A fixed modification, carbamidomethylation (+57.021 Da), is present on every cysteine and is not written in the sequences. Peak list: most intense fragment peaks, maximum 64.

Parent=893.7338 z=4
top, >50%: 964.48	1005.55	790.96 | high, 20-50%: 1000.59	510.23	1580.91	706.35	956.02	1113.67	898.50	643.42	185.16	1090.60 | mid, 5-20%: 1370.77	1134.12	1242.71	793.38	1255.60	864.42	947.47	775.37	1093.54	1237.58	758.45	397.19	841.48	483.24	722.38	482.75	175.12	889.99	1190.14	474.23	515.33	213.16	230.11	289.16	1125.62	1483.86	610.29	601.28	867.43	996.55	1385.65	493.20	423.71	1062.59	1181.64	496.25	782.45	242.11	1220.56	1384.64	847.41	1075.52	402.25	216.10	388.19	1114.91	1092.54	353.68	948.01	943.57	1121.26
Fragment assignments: 175.12 is y1; 289.16 is y2; 402.25 is y3; 515.33 is y4; 643.42 is y5; 758.45 is y6; 943.57 is y8; 1000.59 is y9; 1113.67 is y10; 1242.71 is y11; 1370.77 is y12; 1483.86 is y13; 1580.91 is y14; 790.96 is y14++; 841.48 is y15++; 898.50 is y16++; 956.02 is y17++; 1090.60 is y20++; 1134.12 is y21++; 213.16 is b2; 722.38 is b7; 782.45 is y14-NH3++; 889.99 is y16-NH3++; 996.55 is y18-H2O++; 1125.62 is y21-NH3++; 185.16 is a2; 216.10 is int QS; 230.11 is int TQ; 510.23 is int PPNSN
Putative peptide: IVPPNSNPVSATQSGIVDNTPLQELGGKDKLINR, 0.98
Modifications: none | Chemical formula: C154H259N45O52 | Calculated monoisotopic mass: 3570.9006 Da | Share of listed intensity explained: 51% | Cleavages seen: 20 of 33 | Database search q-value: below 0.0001 | Source protein: Trimeric autotransporter adhesin (Fjoh_2050, A5FI90)

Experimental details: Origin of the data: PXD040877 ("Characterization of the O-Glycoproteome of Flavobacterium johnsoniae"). The biological source of the sample is Flavobacterium johnsoniae UW101. Sample conditions: strain: UW101; extract: SDS-PAGE gel bands, trypsin digest. The protein sample was treated with trypsin for digestion. What were the spectra measured on? Orbitrap Fusion Lumos.